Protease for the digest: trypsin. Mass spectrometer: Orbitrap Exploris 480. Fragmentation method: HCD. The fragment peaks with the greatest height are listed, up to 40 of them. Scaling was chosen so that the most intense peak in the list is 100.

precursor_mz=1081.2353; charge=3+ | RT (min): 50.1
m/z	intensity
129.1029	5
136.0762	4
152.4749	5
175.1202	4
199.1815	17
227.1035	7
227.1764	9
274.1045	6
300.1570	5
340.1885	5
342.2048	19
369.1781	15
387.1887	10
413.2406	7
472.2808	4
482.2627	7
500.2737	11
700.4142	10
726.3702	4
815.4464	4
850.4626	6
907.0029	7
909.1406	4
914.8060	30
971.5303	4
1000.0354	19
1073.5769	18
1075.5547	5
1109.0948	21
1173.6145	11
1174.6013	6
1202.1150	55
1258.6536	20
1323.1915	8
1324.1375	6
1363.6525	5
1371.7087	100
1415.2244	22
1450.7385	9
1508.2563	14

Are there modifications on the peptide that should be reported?
No reportable modification.

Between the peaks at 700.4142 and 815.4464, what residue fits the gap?
The interval measures 115.0322 and matches aspartate (D), residue mass 115.0269.

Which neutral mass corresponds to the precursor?
By the relation M = (m/z − 1.00728) × 3, M is 3240.684 Da.

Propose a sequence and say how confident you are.
#1 ILDASPELGEAFGEIASQSEIIRDIGNIQR: 0.99

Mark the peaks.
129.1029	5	?
136.0762	4	?
152.4749	5	?
175.1202	4	y1
199.1815	17	a2
227.1035	7	internal PE
227.1764	9	b2
274.1045	6	internal DAS
300.1570	5	internal LDA
340.1885	5	internal PEL
342.2048	19	b3
369.1781	15	?
387.1887	10	internal LDAS
413.2406	7	b4
472.2808	4	a5
482.2627	7	b5-18
500.2737	11	b5
700.4142	10	y6
726.3702	4	b7
815.4464	4	y7
850.4626	6	y15^2
907.0029	7	y16^2
909.1406	4	?
914.8060	30	?
971.5303	4	y8
1000.0354	19	y18^2
1073.5769	18	y19^2
1075.5547	5	prec-17^3
1109.0948	21	y20^2
1173.6145	11	y21^2
1174.6013	6	?
1202.1150	55	y22^2
1258.6536	20	y23^2
1323.1915	8	y24^2
1324.1375	6	?
1363.6525	5	?
1371.7087	100	y25^2
1415.2244	22	y26^2
1450.7385	9	y27^2
1508.2563	14	y28^2